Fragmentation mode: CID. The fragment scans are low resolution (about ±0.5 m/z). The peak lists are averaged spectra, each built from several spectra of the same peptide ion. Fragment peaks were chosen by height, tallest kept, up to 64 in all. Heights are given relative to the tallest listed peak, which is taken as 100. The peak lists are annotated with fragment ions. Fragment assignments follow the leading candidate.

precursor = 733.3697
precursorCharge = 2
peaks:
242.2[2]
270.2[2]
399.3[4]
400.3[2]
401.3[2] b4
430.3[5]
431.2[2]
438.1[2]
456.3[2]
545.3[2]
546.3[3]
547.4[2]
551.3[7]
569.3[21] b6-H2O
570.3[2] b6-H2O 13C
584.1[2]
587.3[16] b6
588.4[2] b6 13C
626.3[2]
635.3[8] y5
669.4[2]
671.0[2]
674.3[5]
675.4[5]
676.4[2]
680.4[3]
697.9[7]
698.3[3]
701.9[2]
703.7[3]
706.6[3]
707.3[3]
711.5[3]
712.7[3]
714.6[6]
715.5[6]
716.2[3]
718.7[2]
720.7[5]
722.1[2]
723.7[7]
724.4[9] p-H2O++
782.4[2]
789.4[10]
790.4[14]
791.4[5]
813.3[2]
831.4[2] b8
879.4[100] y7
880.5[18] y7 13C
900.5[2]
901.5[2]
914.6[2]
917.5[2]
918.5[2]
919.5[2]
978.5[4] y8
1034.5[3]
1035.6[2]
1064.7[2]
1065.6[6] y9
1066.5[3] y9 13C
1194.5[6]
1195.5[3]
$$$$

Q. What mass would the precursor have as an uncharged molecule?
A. The value is 1464.725 Da, the product of (m/z − 1.00728) and 2.

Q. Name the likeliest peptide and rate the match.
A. LTADSVPFPFESR (confident)

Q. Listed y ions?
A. y5, y7, y8 and y9.

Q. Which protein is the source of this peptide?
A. Uncharacterized protein C57A7.06 (SPAC57A7.06, P87137), residues 873 to 885.